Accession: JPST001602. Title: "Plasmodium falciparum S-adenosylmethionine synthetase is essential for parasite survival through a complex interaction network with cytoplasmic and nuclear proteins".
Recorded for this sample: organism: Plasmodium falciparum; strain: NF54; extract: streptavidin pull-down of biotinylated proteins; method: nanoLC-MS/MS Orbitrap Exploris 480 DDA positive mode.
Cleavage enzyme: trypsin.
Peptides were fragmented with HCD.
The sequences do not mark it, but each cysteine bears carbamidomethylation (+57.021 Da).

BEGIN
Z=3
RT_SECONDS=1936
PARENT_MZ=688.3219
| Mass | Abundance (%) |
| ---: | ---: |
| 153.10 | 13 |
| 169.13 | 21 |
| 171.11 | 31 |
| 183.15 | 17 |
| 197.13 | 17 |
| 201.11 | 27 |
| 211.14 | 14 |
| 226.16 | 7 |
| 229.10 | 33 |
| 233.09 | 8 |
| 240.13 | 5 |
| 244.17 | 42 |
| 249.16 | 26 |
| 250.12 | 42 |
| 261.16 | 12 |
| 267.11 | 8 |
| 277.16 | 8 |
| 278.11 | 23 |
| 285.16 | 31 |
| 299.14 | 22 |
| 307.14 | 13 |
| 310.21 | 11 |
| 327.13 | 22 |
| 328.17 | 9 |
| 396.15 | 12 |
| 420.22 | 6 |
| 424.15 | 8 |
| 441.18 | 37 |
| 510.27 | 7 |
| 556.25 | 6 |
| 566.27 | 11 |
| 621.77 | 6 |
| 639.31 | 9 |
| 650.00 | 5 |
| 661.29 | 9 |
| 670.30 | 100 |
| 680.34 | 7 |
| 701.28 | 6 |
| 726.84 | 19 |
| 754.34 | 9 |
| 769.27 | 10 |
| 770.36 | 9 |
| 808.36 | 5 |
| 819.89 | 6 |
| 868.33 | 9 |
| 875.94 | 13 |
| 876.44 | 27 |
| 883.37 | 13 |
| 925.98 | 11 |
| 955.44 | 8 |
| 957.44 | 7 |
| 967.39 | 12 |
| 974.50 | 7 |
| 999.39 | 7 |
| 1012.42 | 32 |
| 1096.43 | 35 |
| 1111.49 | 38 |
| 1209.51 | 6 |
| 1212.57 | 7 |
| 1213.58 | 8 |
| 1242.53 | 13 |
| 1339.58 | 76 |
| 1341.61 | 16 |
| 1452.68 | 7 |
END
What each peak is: 244.17 (y2 +PK); 510.27 (y4 +HE); 639.31 (y5 +E); 754.34 (y6 +D); 883.37 (y7 +E); 1012.42 (y8 +E); 1111.49 (y9 +V); 556.25 (y9 2+); 1242.53 (y10 +M); 621.77 (y10 2+); 1339.58 (y11 +P); 670.30 (y11 2+); 1452.68 (y12 +L); 726.84 (y12 2+); 808.36 (y13 2+ +Y); 171.11 (b2 +GL); 285.16 (b3 +N); 226.16 (y2-H2O); 661.29 (y11-H2O 2+); 153.10 (b2-H2O); 183.15 (int LP-CO); 201.11 (int PM-CO); 211.14 (int LP); 229.10 (int PM); 249.16 (int YL-CO); 250.12 (int NY-CO); 267.11 (int EH); 277.16 (int YL); 278.11 (int NY); 299.14 (int YY-CO); 327.13 (int YY); 328.17 (int PMV); 396.15 (int EHE); 441.18 (int NYY); 701.28 (int PMVEED)
Interpretation: GLNYYLPMVEEDEHEPK
Reliability: 99%
Other candidates: none
Modifications: none
Molecular formula: C92H135N21O31S
Theoretical neutral mass: 2061.9354 Da
Precursor error: +4.1 ppm
Backbone bonds with an ion: 13 of 16
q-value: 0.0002
Precursor neutral mass: 2061.944 Da